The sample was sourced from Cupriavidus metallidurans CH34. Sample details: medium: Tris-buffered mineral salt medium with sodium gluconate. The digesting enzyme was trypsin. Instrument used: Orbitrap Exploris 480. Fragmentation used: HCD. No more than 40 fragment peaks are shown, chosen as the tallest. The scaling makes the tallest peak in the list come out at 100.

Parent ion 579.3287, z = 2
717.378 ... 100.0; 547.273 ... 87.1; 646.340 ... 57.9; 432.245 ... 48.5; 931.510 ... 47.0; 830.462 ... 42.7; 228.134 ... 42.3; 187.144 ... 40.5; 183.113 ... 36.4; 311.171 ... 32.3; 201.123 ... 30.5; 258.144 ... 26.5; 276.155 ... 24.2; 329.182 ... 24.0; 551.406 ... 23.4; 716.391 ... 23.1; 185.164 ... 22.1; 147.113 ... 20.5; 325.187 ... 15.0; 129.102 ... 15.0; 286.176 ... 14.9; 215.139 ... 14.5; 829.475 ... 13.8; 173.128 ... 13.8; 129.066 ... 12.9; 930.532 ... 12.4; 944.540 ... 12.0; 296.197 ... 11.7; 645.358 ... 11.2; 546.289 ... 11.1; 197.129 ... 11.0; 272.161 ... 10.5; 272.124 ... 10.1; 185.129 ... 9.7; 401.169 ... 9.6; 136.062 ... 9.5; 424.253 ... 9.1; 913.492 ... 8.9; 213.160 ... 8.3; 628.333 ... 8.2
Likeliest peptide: GAVTLAVNGVEK
Match probability: 99%
Next best: -
PTMs: none
Intensity explained: 38%
Bonds covered: 9 of 11
Protein: Probable 2-keto-4-pentenoate hydratase / 2-oxohepta-3-ene-1,7-dioic acid hydratase (Catechol pathway) oxidoreductase protein (Rmet_0279, Q1LRR1)
Taxon: Cupriavidus metallidurans
Neutral mass: 1156.643 Da
Fragment matches: 129.07 (b2); 129.10 (y1-H2O); 147.11 (y1); 228.13 (b3); 258.14 (y2-H2O); 272.16 (internal AVT); 276.16 (y2); 286.18 (internal TLA); 311.17 (b4-H2O); 329.18 (b4); 424.25 (b5-H2O); 432.25 (y4); 546.29 (y5); 628.33 (y6-NH3); 645.36 (y6); 716.39 (y7); 829.48 (y8); 913.49 (y9-NH3); 930.53 (y9)